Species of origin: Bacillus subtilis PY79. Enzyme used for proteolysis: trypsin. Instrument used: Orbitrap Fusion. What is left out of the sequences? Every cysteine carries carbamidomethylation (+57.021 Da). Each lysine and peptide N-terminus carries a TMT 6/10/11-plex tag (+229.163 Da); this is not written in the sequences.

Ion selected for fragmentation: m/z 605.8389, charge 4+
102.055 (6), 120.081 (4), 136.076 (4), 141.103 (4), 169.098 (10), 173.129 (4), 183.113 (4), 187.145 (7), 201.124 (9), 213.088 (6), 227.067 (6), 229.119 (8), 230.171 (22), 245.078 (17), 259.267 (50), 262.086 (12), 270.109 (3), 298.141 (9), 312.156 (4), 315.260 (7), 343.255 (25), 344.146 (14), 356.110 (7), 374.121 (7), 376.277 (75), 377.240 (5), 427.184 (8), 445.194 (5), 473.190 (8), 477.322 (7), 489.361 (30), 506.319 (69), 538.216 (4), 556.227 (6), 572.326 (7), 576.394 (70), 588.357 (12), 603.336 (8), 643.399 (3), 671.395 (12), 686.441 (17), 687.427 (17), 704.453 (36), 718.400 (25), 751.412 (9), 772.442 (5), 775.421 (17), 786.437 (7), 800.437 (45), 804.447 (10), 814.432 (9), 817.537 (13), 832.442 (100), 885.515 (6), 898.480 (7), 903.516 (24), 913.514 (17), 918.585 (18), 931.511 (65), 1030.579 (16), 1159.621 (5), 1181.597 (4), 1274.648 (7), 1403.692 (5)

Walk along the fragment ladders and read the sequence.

For precursor m/z 605.8389 and charge 4+: neutral mass 2419.326 Da.

y-ion series, C-terminus onward, starting at 19.018 (water plus a proton):
y1 376.277: +357.259 = K(+229.16)
y2 489.361: +113.084 = L/I
y3 576.394: +87.033 = S
y4 704.453: +128.059 = Q
y5 817.537: +113.084 = L/I
y6 918.585: +101.048 = T
From the last y ion to the intact peptide (MH+): 1501.75 = a stretch of undetermined residues

In the b series, reading runs from the N-terminus and begins at a proton (1.007):
b1 343.255: +342.248 = L/I with the terminal +229.16
b2 506.319: +163.064 = Y
b4 718.400: +212.081 = a gap that may be D + P (this step gives no order)
b5 775.421: +57.021 = G
b6 832.442: +57.021 = G
b7 931.511: +99.069 = V
b8 1030.579: +99.068 = V
b9 1159.621: +129.042 = E
b10 1274.648: +115.027 = D
b11 1403.692: +129.044 = E

Between the cleavages of b 1403.692 and y 918.585, by the precursor mass: 99.06 = V

Combined: LY{212.081}GGVVEDEVTLQSLK. These steps give only the mass of each gap. L is written for L/I.

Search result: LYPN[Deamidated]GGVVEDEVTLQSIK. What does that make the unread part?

212.081 Da is PN[Deamidated], whose residues add up to 212.080.
Its calculated mass is 2419.325 Da, and the precursor gives 2419.326.

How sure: almost certain
Annotation: y1 (376.277) | y2 (489.361) | y3 (576.394) | y4 (704.453) | y5 (817.537) | y6 (918.585) | b1 (343.255) | b2 (506.319) | b4 (718.400) | b5 (775.421) | b6 (832.442) | b7 (931.511) | b8 (1030.579) | b9 (1159.621) | b10 (1274.648) | b11 (1403.692) | y4-H2O (686.441) | y4-NH3 (687.427) | y12-NH3²⁺ (786.437) | b6-H2O (814.432) | a1 (315.260) | a6 (804.447) | a7 (903.516) | internal VT-CO (173.129) | internal VT-H2O (183.113) | internal VT (201.124) | internal PN[Deamidated] (213.088) | internal ED-H2O (227.067) | internal VE (229.119) | internal ED (245.078) | internal PN[Deamidated]G (270.109) | internal VED (344.146) | internal EDE-H2O (356.110) | internal EDE (374.121) | internal DEVT (445.194) | internal VEDE (473.190) | immonium E (102.055) | immonium Y (136.076) | intact tag (230.171)